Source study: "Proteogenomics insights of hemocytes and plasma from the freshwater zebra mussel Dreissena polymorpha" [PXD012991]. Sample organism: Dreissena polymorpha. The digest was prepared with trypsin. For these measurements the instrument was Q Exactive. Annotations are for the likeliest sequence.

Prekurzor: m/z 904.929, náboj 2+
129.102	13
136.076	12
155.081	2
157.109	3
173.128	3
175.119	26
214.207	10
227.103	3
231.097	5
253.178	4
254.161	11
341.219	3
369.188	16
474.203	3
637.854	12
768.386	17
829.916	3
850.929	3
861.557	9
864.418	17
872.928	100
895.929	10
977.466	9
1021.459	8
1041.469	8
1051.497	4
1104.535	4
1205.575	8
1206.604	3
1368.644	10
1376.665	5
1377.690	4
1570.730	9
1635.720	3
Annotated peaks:
- y1 +R, 175.119
- y6, 768.386
- y9 +PAD, 1051.497
- b2 +RP, 254.161
- b3 +D, 369.188
- b9, 1041.469
- y1-H2O, 157.109
- y12-CH4SO, 1376.665
- y14-NH3, 1635.720
- b9-CH4SO, 977.466
- b14-CH4SO, 1570.730
- parent-CH4SO++, 872.928
- parent-H2O++, 895.929
- immonium Y, 136.076
Ranked matches:
1) RPDM[Oxidation]ELPADTYLTDR	0.90
Modified residues: oxidation on M4
Formula: C76H121N21O28S
Explained intensity: 65%
Organism: Dreissena polymorpha
Stretches of unproven order: R1-P2, M4-L6, P7-D9, T10-D14